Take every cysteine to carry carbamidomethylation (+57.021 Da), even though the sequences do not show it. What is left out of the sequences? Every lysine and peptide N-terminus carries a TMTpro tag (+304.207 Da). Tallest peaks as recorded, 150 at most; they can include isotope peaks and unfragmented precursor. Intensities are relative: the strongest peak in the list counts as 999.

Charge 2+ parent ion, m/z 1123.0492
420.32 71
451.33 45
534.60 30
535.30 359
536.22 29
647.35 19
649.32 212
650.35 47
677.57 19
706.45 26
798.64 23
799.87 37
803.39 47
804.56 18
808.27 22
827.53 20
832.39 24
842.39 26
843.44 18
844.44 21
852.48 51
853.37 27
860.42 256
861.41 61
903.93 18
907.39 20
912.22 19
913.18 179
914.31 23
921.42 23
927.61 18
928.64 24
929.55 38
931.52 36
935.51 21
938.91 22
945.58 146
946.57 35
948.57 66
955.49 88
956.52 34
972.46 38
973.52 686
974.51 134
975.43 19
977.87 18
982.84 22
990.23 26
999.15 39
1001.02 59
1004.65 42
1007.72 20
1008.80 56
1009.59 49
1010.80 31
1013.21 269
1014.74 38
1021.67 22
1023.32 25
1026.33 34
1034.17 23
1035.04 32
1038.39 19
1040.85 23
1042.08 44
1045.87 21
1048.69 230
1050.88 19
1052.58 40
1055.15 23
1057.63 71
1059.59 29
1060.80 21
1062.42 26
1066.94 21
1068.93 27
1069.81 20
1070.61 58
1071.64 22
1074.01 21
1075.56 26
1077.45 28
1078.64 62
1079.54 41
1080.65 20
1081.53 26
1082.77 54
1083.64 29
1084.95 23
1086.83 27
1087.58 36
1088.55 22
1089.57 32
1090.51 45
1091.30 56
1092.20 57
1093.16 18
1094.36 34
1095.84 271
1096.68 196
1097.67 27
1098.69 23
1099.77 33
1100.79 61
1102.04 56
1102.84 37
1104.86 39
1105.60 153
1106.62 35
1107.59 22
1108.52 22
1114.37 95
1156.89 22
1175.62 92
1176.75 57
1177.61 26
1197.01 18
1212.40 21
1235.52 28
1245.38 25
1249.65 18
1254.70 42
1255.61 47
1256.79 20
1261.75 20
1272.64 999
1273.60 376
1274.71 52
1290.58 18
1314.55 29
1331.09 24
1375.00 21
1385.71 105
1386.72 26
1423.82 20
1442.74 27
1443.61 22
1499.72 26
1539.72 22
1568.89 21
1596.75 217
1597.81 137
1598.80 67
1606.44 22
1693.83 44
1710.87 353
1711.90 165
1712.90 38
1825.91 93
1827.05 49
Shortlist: {"DDNPNLPPFQRPEAEAM": "near certain, 99%"}
PTMs: only the fixed ones; Formula: C91[13C]7H150N24[15N]2O32S; Calculated monoisotopic mass: 2244.0806 Da; Error: +1.5 ppm; Intensity explained: 61%; Backbone bonds with an ion: 13 of 16; Protein: Albumin (Alb, P02770); Residues: 131-147; Precursor neutral mass: 2244.084 Da; Cleavage: one end was not made by the enzyme; Order taken from the database: P8-F9, P12-E13, A14-E15
Peaks accounted for:
  1272.64 y11
  973.52 b6
  1273.60 y11 iso1
  535.30 b2
  1710.87 y15
  1013.21 b15²⁺
  860.42 b5
  1048.69 b16²⁺
  1596.75 y14
  649.32 b3
  913.18 b13²⁺
  1711.90 y15 iso1
  945.58 a6
  1597.81 y14 iso1
  974.51 b6 iso1
  1385.71 y12
  1114.37 parent-H2O²⁺
  1825.91 y16
  1175.62 y10
  955.49 b6-H2O
  420.32 b1
  861.41 b5 iso1
  1070.61 b7
  1176.75 y10 iso1
  1827.05 y16 iso1
  1255.61 y11-NH3
  803.39 y7
  650.35 b3 iso1
  1693.83 y15-NH3
  1254.70 y11-H2O
  1052.58 b7-H2O
  931.52 y8
  536.22 b2 iso1
  1442.74 b10
  1386.72 y12 iso1
  842.39 b5-H2O
  1499.72 y13
  832.39 a5
  1443.61 b10 iso1
  1071.64 b7 iso1
  1256.79 y11-NH3 iso1
  647.35 y6
  804.56 y7 iso1

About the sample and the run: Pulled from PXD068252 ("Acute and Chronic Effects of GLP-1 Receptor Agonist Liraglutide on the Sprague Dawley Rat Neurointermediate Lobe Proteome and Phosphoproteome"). The sample analysed here came from Rattus norvegicus. Enzymatic digestion was performed using trypsin. Run on Orbitrap Fusion Lumos, fragmented with CID. Low-resolution MS/MS; allow 0.5 m/z on fragment masses.